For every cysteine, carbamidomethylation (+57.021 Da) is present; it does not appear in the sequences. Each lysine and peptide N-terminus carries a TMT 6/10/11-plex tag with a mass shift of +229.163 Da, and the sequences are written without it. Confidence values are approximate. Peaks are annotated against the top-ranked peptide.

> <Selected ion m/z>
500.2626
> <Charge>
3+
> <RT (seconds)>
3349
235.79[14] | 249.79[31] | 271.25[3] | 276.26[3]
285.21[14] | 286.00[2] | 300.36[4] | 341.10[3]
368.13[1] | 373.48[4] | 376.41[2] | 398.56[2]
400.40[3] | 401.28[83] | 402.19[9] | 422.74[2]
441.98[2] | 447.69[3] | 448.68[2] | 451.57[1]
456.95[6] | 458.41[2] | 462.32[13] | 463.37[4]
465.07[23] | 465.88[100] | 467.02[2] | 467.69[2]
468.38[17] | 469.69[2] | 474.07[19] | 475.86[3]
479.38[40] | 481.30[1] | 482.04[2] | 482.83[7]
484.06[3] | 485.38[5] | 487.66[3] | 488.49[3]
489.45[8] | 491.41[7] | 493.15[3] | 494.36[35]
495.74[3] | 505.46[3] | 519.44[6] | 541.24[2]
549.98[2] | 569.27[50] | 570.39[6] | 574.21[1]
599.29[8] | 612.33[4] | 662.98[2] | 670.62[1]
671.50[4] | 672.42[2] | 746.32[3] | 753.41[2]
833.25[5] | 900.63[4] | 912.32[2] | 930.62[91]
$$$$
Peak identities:
276.26  y2
462.32  y3
599.29  y4
746.32  y5
930.62  y7
465.88  y7²⁺
401.28  b2
569.27  b4
285.21  b4²⁺
753.41  b6
900.63  b7
519.44  b8²⁺
612.33  b9²⁺
249.79  y5³⁺ or b3²⁺
494.36  parent-H2O³⁺
402.19  b2 13C
463.37  y3 13C
570.39  b4 13C
Peptide: GNPAPSFHWTR (0.99)
Elemental formula: C66[13C]4H100N19[15N]O17; Error: -1.3 ppm; Bonds covered: 6 of 10; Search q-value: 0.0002; Source protein: Neurofascin (Nfasc, Q810U3); Location: 67-77; Protein's organism: Mus musculus; Neutral mass: 1497.766 Da

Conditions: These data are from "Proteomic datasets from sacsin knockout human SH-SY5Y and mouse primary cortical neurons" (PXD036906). Species: Mus musculus. Proteins were cut into peptides with trypsin. Acquired with CID fragmentation. Expect fragment mass errors of up to 0.5 m/z.